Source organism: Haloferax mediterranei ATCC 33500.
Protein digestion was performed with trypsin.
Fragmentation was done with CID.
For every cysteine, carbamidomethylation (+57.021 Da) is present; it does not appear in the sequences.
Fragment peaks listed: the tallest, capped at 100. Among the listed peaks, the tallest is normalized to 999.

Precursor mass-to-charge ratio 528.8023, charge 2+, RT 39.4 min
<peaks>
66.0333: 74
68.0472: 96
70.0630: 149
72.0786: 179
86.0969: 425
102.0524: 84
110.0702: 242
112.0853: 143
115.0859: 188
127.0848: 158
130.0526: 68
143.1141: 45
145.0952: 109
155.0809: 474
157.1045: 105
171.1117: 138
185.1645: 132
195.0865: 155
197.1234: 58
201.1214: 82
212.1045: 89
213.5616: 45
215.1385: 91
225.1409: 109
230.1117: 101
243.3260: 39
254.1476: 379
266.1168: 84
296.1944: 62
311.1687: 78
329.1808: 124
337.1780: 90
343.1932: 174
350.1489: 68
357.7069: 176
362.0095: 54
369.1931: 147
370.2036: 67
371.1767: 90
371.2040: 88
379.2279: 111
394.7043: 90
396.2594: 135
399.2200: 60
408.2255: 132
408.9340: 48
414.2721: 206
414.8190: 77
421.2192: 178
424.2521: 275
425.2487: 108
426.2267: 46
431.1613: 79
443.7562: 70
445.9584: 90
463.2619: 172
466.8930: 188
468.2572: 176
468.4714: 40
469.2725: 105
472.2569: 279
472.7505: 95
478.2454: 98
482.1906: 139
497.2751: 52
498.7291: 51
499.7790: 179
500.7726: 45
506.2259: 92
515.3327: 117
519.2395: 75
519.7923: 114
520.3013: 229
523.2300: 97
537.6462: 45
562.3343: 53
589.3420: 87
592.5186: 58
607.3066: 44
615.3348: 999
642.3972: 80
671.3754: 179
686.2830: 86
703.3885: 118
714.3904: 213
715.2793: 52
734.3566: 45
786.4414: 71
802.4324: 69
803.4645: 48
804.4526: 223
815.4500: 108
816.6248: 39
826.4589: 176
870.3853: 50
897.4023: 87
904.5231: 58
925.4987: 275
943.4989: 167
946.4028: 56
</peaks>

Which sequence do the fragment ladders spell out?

The precursor is at m/z 528.8023, its charge is 2+, and its neutral mass is 1055.590 Da.

y ions in order from the C-terminus, measured from water plus a proton (19.018):
y? 369.1931: +350.1753 = an unassigned stretch
y? 468.2572: +99.0641 = V
y? 615.3348: +147.0776 = F
y? 714.3904: +99.0556 = V
y? 815.4500: +101.0596 = T
y? 943.4989: +128.0489 = a gap (could be Q, or A + G, in either order)
Delta (MH+ - last y): 113.10 = L/I

Series: b; read from: N-terminus; start: a proton (1.007):
b2 171.1117: +170.1044 = a gap (could be A + V, or G + L/I, in either order)
b4 343.1932: +172.0815 = a gap (could be A + T, in either order)
b6 589.3420: +246.1488 = a gap (could be F + V, in either order)

Between the cleavages of b 171.1117 and y 943.4989, by the precursor mass: 57.01 = G
Between the cleavages of b 171.1117 and y 815.4500, by the precursor mass: 71.04 = A

The steps fix LGATVFV(350.1753 Da), where a mass stands for residues that they leave open. Each L may be isoleucine.

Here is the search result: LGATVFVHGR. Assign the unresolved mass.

- HGR: calculated 350.181, observed 350.1753
The whole peptide comes to 1055.588 Da, against 1055.590 measured.

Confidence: 0.99
Peaks accounted for: 369.19 y3; 468.26 y4; 615.33 y5; 714.39 y6; 357.71 y6(2+); 815.45 y7; 408.23 y7(2+); 443.76 y8(2+); 943.50 y9; 472.26 y9(2+); 171.11 b2; 343.19 b4; 589.34 b6; 399.22 y7-H2O(2+); 925.50 y9-H2O; 463.26 y9-H2O(2+); 424.25 b5-H2O; 519.79 p-H2O(2+); 230.11 GAT internal; 329.18 GATV internal; 72.08 immonium V; 86.10 immonium L/I; 110.07 immonium H; 112.09 immonium R-NH3